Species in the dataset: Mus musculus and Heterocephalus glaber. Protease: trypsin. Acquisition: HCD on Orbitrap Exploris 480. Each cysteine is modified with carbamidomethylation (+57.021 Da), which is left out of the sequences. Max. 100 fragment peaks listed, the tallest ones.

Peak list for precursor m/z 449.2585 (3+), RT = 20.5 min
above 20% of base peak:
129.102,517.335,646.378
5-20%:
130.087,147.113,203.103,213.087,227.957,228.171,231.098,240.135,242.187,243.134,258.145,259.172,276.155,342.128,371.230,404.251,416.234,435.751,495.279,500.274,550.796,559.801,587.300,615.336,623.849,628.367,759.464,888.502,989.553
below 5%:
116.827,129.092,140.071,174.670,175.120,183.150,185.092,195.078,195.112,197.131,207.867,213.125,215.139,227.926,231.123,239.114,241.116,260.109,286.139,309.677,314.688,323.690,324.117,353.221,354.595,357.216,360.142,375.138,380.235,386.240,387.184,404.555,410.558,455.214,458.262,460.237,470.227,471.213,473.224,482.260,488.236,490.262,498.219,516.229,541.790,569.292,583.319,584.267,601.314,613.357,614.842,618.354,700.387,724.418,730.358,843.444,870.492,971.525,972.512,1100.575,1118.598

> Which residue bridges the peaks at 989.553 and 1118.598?
That is a gap of 129.045, so it matches glutamate (E) (residue mass 129.043).

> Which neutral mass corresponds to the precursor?
1344.754 Da, found by subtracting 1.00728 from the m/z and multiplying the difference by 3.

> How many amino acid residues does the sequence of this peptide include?
Residue count: 11.

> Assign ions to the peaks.
y1 +K at 147.11; y2 +E at 276.16; y3 +K at 404.25; y4 +L at 517.34; y4++ at 259.17; y5 +E at 646.38; y5++ at 323.69; y6 +L at 759.46; y6++ at 380.24; y7 +E at 888.50; y8 +T at 989.55; y8++ at 495.28; y9 +E at 1118.60; y9++ at 559.80; y10++ +K at 623.85; y10+++ at 416.23; b2 +VK at 228.17; b3 +E at 357.22; b4 +T at 458.26; b5 +E at 587.30; b6 +L at 700.39; y1-H2O at 129.10; y1-NH3 at 130.09; y2-H2O at 258.15; y3-H2O at 386.24; y5-H2O at 628.37; y5-H2O++ at 314.69; y6-H2O++ at 371.23; y7-H2O at 870.49; y7-H2O++ at 435.75; y9-H2O at 1100.58; y9-H2O++ at 550.80; y10-H2O++ at 614.84; y10-NH3++ at 615.34; b5-H2O at 569.29; internal ET-CO at 203.10; internal ET-H2O at 213.09; internal EL-CO at 215.14; internal ET at 231.10; internal LK at 242.19; internal EL at 243.13; internal ETE-H2O at 342.13; internal ETE at 360.14; internal ETEL at 473.22; internal KETE at 488.24; internal ELKE at 500.27

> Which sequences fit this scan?
VKETELELKEK (secure)